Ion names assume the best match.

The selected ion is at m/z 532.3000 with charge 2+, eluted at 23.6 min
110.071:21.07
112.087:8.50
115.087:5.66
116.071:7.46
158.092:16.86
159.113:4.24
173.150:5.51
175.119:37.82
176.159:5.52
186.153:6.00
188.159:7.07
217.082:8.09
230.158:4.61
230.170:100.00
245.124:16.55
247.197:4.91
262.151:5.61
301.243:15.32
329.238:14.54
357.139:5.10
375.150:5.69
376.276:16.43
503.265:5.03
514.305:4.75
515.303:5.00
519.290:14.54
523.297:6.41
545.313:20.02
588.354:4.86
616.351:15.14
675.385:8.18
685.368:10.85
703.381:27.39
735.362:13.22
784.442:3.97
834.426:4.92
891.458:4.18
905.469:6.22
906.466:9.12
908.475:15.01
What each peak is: y1 = 175.119 | y2 = 262.151 | y5 = 519.290 | y7 = 735.362 | b1 = 329.238 | b3 = 545.313 | b4 = 616.351 | b5 = 703.381 | y1-NH3 = 158.092 | y2-NH3 = 245.124 | b5-H2O = 685.368 | b6-H2O = 784.442 | a1 = 301.243 | a4 = 588.354 | a5 = 675.385 | parent-H2O++ = 523.297 | internal-SE = 217.082 | internal-SEAS = 375.150 | imm. R-NH3 = 112.087 | intact tag = 230.170
Candidate sequences:
#1 [+229.1629]-VSEASVSR [secure]
Modified residues: a TMT 6/10/11-plex tag on the N-terminus | Formula: C41[13C]4H79N12[15N]O16 | Theoretical neutral mass: 1062.5872 Da | Cleavages seen: 6 of 7 | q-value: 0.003 | Species: Pisum sativum | Observed mass: 1062.585 Da | Residues whose order the peaks leave open: S2-E3

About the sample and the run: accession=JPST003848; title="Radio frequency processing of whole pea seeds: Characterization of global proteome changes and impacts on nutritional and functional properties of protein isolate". The biological source of the sample is Lathyrus oleraceus subsp. oleraceus. Yellow pea seeds were treated with radio frequency processing and the protein isolate was analysed by TMT-labelled global proteomics. Runs are fractions of two TMT plexes; the mixed conditions are labelled within each run. Experimental condition: material: seed protein isolate. The peptides come from proteins digested with trypsin. Fragmentation: HCD; instrument: Q Exactive.